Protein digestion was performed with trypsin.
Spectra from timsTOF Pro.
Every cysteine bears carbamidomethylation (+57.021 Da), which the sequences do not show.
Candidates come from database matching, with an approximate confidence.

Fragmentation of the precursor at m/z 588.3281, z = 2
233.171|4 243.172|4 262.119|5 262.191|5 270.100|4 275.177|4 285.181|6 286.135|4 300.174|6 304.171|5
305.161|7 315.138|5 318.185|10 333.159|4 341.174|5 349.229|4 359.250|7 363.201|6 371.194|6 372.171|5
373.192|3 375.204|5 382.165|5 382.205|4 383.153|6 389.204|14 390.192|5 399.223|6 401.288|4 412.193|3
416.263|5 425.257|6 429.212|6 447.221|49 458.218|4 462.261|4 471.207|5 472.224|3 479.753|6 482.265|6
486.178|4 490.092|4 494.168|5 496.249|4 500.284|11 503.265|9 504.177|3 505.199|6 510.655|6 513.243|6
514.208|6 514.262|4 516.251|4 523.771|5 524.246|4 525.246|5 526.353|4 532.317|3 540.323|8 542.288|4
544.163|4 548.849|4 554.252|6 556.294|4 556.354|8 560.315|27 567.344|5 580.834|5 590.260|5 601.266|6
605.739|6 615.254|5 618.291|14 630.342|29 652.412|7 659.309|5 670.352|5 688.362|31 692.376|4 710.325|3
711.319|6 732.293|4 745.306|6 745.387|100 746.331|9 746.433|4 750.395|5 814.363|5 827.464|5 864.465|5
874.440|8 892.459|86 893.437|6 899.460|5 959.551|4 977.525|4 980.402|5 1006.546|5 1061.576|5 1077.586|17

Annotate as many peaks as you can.
275.177 = y3, 390.192 = y4, 447.221 = y5, 560.315 = y6, 688.362 = y8, 745.387 = y9, 373.192 = y9++, 892.459 = y10, 503.265 = y11++, 429.212 = y5-H2O, 542.288 = y6-H2O, 670.352 = y8-H2O, 874.440 = y10-H2O, 262.119 = int FGG, 318.185 = int IFG, 333.159 = int FGGA, 375.204 = int IFGG

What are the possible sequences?
VAIFGGAIGDAGK - 99%

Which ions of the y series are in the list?
y3, y4, y5, y6, y8, y9, y10 and y11.